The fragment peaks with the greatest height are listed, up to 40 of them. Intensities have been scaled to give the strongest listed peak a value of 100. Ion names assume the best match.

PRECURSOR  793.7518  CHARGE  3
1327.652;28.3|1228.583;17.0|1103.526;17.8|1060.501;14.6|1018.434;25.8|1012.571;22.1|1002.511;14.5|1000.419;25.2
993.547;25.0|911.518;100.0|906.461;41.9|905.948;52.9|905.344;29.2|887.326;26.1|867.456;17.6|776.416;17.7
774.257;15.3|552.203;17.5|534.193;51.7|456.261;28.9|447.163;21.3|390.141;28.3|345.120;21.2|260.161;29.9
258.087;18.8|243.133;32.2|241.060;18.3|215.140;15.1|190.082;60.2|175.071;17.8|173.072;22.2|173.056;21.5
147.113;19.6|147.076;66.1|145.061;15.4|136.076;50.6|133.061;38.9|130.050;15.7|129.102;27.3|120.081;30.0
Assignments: {"y1 +K": 147.113, "y9": 911.518, "y9++": 456.261, "y10 +T": 1012.571, "b2 +EL": 243.133, "b10": 867.456, "y1-H2O": 129.102, "a2": 215.140}
Hits:
1. ELVGAGGPSVVGADSATPGVVVESPK	60%

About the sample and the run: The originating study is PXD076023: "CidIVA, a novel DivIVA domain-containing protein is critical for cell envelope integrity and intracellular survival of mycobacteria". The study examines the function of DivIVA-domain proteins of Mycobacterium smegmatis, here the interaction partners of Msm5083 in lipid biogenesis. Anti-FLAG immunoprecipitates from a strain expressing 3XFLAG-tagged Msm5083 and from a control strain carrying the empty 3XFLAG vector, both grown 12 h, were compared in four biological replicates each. Protein cleavage by trypsin. Fragment spectra were generated by HCD and measured on orbitrap.